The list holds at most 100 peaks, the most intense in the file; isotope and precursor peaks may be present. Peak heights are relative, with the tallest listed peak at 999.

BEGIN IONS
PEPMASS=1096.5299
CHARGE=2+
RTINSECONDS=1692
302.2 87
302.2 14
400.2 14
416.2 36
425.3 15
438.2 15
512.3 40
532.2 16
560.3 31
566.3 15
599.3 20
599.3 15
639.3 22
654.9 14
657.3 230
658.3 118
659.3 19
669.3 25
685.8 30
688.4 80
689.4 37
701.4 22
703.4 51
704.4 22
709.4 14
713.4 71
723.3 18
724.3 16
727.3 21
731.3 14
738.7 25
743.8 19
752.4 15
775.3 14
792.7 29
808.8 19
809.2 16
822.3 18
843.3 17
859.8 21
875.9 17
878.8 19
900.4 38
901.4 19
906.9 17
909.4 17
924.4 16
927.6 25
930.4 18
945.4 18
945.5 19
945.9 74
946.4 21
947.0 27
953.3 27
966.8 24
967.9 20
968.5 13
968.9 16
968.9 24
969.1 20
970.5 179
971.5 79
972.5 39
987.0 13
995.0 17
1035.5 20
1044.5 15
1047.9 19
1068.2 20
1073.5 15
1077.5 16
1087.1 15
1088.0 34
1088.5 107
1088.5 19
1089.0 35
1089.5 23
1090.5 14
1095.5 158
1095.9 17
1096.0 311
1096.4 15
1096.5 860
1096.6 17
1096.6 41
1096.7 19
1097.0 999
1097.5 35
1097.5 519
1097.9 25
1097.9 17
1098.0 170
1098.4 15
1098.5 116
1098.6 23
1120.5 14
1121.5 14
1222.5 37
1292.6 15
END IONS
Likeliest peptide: SAVSNTKPGQPPQGWPGSNPW
Estimated confidence: 99%
PTMs: none
Calculated mass: 2191.0447 Da
Precursor mass error: +0.3 ppm
Backbone bonds with an ion: 8 of 20
Source protein: MAPK-interacting and spindle-stabilizing protein-like (MAPK1IP1L, Q8NDC0)
Measured neutral mass: 2191.045 Da
Specificity: one end was not made by the enzyme
Order taken from the database: S1-S4, N5-K7, P8-Q10, P11-Q13, P16-S18, P20-W21
Interpreted peaks: {"302.2": "y2", "416.2": "y3", "657.3": "y6", "843.3": "y7", "900.4": "y8", "1222.5": "y11", "924.4": "y17++", "688.4": "b7", "970.5": "b10", "1292.6": "b13", "945.9": "b19++", "532.2": "a6", "1088.5": "prec-NH3++", "658.3": "y6 M+1", "689.4": "b7 M+1", "901.4": "y8 M+1", "971.5": "b10 M+1"}

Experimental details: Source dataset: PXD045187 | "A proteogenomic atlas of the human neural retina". The sample material stems from Homo sapiens. Experimental condition: material: neural retina; clinical group: healthy (no visual impairment). The peptides result from digestion with chymotrypsin. Spectra from timsTOF Pro 2. MS2 resolution: low (0.5 m/z tolerance).